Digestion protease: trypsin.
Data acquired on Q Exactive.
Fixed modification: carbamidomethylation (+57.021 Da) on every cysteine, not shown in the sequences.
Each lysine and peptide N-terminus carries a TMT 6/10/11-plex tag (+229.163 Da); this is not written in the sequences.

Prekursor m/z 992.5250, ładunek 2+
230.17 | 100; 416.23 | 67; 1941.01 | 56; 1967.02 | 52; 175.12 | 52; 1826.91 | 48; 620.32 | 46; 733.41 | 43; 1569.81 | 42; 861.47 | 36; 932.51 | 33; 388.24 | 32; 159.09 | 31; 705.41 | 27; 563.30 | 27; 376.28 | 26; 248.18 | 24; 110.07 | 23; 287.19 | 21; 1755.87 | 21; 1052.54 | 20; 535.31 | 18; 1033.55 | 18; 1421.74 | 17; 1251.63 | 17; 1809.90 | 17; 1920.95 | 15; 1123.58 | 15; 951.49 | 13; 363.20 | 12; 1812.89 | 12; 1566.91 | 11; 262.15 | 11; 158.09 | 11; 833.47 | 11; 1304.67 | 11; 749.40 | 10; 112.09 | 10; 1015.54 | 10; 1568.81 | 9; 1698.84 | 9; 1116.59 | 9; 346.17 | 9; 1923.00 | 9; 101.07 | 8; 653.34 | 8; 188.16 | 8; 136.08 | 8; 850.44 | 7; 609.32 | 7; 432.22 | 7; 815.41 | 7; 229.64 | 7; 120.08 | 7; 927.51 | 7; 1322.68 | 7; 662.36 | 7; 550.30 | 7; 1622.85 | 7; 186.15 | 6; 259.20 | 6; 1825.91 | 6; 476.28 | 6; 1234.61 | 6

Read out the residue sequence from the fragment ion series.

Converting the precursor at m/z 992.5250 (2+) to neutral mass gives 1983.035 Da.

y ladder as read from the C-terminus, with water plus a proton (19.018) as the base:
y1 175.12: +156.10 = R
y2 262.15: +87.03 = S
y3 363.20: +101.05 = T
y4 476.28: +113.08 = L/I
y5 662.36: +186.08 = W
y6 749.40: +87.04 = S
y7 850.44: +101.04 = T
y8 951.49: +101.05 = T
y9 1052.54: +101.05 = T
y10 1123.58: +71.04 = A
y11 1251.63: +128.05 = Q
y13 1421.74: +170.11 = a gap (could be A + V, or G + L/I, in either order)
y14 1568.81: +147.07 = F
What remains between the final y ion and the whole peptide (MH+)? 415.23 = a gap (could be W, or A + D, or E + G, after taking off the terminal +229.16, in either order)

b series | from N-terminus | start H+ (1.007):
b1 287.19: +286.18 = G with the terminal +229.16
b2 416.23: +129.04 = E
b3 563.30: +147.07 = F
b4 620.32: +57.02 = G
b5 733.41: +113.09 = L/I
b6 861.47: +128.06 = Q
b7 932.51: +71.04 = A
b8 1033.55: +101.04 = T
b 1322.68: +289.13 = a gap that this step does not resolve

The peptide GEFGLQATTTSWITSR is the match, with a theoretical mass of 1983.026 Da. The ladders do not distinguish L from I.

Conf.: 0.99
Ions assigned: immonium Q (101.07), immonium R-NH3 (112.09), immonium F (120.08), y1-NH3 (158.09), immonium W (159.09), y1 (175.12), intact tag (230.17), a1 (259.20), y2 (262.15), b1 (287.19), y3-NH3 (346.17), y3 (363.20), a2 (388.24), b2 (416.23), y4 (476.28), a3 (535.31), b3 (563.30), b4 (620.32), y5 (662.36), a5 (705.41), b5 (733.41), y6 (749.40), a6 (833.47), y7 (850.44), b6 (861.47), b7 (932.51), y8 (951.49), b8-H2O (1015.54), b8 (1033.55), y9 (1052.54), b9-H2O (1116.59), y10 (1123.58), y11-NH3 (1234.61), y11 (1251.63), b11-H2O (1304.67), b11 (1322.68), y13 (1421.74), y14 (1568.81)